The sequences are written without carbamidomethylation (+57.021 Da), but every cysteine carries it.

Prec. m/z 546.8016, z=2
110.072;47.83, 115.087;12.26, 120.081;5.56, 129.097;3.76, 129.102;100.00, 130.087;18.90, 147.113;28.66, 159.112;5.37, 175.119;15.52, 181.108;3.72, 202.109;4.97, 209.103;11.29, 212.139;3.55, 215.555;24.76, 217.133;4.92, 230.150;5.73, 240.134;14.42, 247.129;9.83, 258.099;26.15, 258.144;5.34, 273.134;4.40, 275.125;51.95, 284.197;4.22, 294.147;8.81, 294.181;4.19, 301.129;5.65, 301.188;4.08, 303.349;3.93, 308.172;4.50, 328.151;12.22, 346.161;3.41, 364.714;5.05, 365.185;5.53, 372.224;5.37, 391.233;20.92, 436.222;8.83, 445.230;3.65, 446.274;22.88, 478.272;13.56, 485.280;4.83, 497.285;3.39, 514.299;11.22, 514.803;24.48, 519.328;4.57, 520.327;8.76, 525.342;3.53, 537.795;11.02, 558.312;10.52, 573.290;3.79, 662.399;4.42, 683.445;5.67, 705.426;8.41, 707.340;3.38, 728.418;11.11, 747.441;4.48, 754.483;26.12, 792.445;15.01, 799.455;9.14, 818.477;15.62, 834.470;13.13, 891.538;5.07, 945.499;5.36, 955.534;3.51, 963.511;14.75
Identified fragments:
ion	m/z
y1 +K	147.113
y2 +M(ox)	294.147
y3 +A	365.185
y4 +A	436.222
y7 +VIV	747.441
y8 +A	818.477
y9 +H	955.534
y9++	478.272
b2 +HH	275.125
b3 +A	346.161
b4 +V	445.230
b5 +I	558.312
b7 +VA	728.418
b7++	364.714
b8 +A	799.455
y1-H2O	129.102
y1-NH3	130.087
y2-CH4SO	230.150
y3-CH4SO	301.188
y4-CH4SO	372.224
y7-CH4SO	683.445
y8-CH4SO	754.483
y9-CH4SO	891.538
y9-CH4SO++	446.274
b3-H2O	328.151
a2	247.129
precursor-CH4SO++	514.803
precursor-H2O++	537.795
internal AVI	284.197
internal HAV	308.172
imm H	110.072
Top hit: HHAVIVAAM(ox)K [99%]
Elemental formula: C48H81N15O12S; Calculated mass: 1091.5910 Da; Mass error: -2.1 ppm; Intensity explained: 63%; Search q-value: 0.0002; Neutral mass: 1091.589 Da

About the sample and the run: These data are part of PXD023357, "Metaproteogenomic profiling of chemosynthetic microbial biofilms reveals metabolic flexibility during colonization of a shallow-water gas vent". Proteins were cut into peptides with trypsin.